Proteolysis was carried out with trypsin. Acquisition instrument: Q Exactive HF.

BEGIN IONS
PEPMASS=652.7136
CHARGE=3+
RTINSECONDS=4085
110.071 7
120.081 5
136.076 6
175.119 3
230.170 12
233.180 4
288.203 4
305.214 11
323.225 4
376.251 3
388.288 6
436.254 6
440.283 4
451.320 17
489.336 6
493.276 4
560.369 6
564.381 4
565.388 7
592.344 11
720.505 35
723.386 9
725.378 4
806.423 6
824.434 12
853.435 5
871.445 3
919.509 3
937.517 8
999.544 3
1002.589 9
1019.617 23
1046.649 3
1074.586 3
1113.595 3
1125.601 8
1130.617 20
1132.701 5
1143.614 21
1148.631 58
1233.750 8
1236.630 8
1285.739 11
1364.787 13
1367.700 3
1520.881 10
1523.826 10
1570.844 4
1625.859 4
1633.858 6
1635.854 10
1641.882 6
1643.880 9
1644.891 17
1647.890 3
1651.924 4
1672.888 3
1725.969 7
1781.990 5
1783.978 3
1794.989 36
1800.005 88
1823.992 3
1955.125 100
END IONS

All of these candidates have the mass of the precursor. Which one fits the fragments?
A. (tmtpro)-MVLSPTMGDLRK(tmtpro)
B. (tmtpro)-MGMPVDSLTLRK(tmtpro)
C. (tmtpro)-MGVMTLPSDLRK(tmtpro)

(tmtpro)-MGVMTLPSDLRK(tmtpro), choice C.

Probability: 0.99
Ions assigned:
m/z 305.214: cleaved tag
m/z 436.254: b1+
m/z 451.320: y1+
m/z 493.276: b2+
m/z 592.344: b3+
m/z 720.505: y3+
m/z 723.386: b4+
m/z 806.423: b5-H2O+
m/z 824.434: b5+
m/z 919.509: b6-H2O+
m/z 937.517: b6+
m/z 1002.589: y6-NH3+
m/z 1019.617: y6+
m/z 1132.701: y7+
m/z 1233.750: y8+
m/z 1236.630: b9+
m/z 1364.787: y9+
m/z 1520.881: y11+